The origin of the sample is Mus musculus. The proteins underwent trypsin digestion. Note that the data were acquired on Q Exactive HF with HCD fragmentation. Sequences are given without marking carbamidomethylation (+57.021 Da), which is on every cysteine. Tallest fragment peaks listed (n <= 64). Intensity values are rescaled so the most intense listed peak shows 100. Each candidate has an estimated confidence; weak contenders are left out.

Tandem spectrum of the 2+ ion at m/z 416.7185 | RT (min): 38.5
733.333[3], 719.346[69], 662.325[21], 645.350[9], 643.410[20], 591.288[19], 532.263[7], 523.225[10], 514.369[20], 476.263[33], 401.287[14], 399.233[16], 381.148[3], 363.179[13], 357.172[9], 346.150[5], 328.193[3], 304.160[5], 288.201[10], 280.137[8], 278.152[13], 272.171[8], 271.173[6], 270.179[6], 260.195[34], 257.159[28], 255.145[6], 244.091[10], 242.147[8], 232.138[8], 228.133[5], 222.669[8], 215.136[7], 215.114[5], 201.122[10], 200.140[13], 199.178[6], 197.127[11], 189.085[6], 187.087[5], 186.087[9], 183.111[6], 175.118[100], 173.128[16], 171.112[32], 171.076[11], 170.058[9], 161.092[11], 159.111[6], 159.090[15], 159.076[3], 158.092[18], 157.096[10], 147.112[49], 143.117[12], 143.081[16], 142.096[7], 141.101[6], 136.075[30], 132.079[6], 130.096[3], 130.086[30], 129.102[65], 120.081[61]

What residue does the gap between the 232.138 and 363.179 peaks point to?
The match is methionine (M): gap 131.041, residue mass 131.040.

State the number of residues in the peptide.
Length: 8 residues.

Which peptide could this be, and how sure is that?
1. LGADLMGR [0.99]

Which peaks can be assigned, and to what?
y1 175.118, y7 719.346, y4 476.263, b2 171.112, y6 662.325, y5 591.288, y1-NH3 158.092, y3 363.179, a2 143.117, int. GAD 244.091, b4 357.172, b3 242.147, y2 232.138, y3-NH3 346.150, y2-NH3 215.114

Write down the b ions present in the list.
b2, b3 and b4.

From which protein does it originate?
Adhesion G protein-coupled receptor L2 (Adgrl2, Q8JZZ7), residues 740 to 747.

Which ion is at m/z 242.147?
m/z 242.147 is b3: the first 3 residues (LGA), charge 1+.